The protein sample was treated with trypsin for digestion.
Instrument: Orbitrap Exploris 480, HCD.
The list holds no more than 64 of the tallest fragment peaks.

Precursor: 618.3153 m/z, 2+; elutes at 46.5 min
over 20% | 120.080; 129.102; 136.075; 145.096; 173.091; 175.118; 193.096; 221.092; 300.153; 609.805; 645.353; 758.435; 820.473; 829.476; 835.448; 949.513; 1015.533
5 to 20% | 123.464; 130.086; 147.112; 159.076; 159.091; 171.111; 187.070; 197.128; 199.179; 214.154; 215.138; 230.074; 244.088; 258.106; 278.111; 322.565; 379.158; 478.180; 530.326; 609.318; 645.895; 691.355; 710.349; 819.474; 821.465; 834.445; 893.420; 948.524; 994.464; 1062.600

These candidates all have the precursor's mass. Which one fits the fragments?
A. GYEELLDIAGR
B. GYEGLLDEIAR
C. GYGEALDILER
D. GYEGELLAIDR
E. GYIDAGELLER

C, sequence GYGEALDILER. Matches (b and y ions) = 3 for A, 4 for B, 8 for C, 4 for D and 4 for E.

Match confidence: very high, 99%
Ions assigned:
- imm(Y), 136.075
- int. GE-CO, 159.076
- y(1)+, 175.118
- int. GE, 187.070
- a(2)+, 193.096
- b(2)+, 221.092
- int. GEA, 258.106
- b(3)+, 278.111
- int. ALD, 300.153
- y(4)+, 530.326
- precursor-NH3++, 609.805
- y(5)+, 645.353
- y(6)+, 758.435
- y(7)+, 829.476
- y(9)+, 1015.533